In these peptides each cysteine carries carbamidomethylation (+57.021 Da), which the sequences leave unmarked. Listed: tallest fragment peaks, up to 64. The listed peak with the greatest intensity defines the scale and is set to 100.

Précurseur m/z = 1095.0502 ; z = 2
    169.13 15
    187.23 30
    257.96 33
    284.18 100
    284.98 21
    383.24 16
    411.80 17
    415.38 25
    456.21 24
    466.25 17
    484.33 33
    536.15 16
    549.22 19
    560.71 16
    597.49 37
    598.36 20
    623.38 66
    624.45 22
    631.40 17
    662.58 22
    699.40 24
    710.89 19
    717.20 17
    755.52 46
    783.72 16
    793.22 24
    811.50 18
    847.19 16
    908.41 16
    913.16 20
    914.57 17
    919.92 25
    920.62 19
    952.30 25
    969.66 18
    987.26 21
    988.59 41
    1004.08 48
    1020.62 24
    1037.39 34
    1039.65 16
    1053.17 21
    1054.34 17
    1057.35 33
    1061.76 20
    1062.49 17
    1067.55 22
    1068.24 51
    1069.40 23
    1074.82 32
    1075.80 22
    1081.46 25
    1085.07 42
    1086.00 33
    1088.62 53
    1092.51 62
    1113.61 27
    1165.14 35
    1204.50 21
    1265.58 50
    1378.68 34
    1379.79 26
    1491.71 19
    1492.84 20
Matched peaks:
  284.18 a3
  623.38 y5
  1265.58 y11
  1037.39 y9
  1378.68 y12
  187.23 a2
  1379.79 y12 isotope
  793.22 y7
  624.45 y5 isotope
  1492.84 y13 isotope
  1491.71 y13
  811.50 b8
  383.24 b4
  908.41 y8
  1039.65 b10
  536.15 y4
Peptide call: TLPADSLILDLEDAVSMEEK 0.99
Measured neutral mass: 2188.086 Da
Stretches of unproven order: T1-A4, D5-L7, A14-V15, M17-K20

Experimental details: This one is from Methylorubrum extorquens PA1. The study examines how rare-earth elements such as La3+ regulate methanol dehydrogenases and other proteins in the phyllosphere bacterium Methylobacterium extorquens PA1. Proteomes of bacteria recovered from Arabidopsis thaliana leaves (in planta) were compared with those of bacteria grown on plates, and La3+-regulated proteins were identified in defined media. The sample: strain: PA1; material: bacterial cells. Protease for the digest: trypsin. MS2 spectra: HCD, acquired on Orbitrap Fusion. The fragment scans are low resolution (about ±0.5 m/z).